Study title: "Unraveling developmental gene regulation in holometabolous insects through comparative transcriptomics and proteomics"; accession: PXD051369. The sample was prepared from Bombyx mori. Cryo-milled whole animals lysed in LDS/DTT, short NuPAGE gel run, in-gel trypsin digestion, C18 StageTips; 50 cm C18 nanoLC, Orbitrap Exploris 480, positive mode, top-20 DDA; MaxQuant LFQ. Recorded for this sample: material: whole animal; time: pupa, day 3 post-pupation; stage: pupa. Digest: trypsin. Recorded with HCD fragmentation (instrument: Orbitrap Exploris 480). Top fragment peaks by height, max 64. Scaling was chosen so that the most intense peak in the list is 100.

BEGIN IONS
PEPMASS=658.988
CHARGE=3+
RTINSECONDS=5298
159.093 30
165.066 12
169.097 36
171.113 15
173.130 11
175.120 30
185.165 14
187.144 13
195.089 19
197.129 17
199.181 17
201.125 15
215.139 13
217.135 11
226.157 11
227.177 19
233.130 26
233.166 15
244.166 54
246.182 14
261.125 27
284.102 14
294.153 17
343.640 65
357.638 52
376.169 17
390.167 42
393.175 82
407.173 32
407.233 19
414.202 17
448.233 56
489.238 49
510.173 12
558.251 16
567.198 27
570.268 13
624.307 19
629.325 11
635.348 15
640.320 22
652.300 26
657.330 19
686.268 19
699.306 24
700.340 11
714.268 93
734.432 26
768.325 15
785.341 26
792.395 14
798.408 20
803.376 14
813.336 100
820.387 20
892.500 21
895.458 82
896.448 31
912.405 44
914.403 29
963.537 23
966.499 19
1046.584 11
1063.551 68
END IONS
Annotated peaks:
* 244.166 = y2 +PK
* 407.233 = y3 +Y
* 635.348 = y5 +EV
* 798.408 = y6 +Y
* 895.458 = y7 +P
* 448.233 = y7++
* 966.499 = y8 +A
* 1063.551 = y9 +P
* 510.173 = b4
* 567.198 = b5 +G
* 284.102 = b5++
* 714.268 = b6 +F
* 357.638 = b6++
* 813.336 = b7 +V
* 407.173 = b7++
* 912.405 = b8 +V
* 226.157 = y2-H2O
* 785.341 = a7
* 390.167 = int. PYE
* 489.238 = int. PYEV
* 652.300 = int. PYEVY
* 657.330 = int. PAPYEV
Peptide: PDC(+57.02)HGFVVPAPYEVYPK
Match confidence: confident, 99%
Theoretical neutral mass: 1973.9346 Da
Cleavages seen: 11 of 16
Protein's organism: Bombyx mori
Precursor neutral mass: 1973.942 Da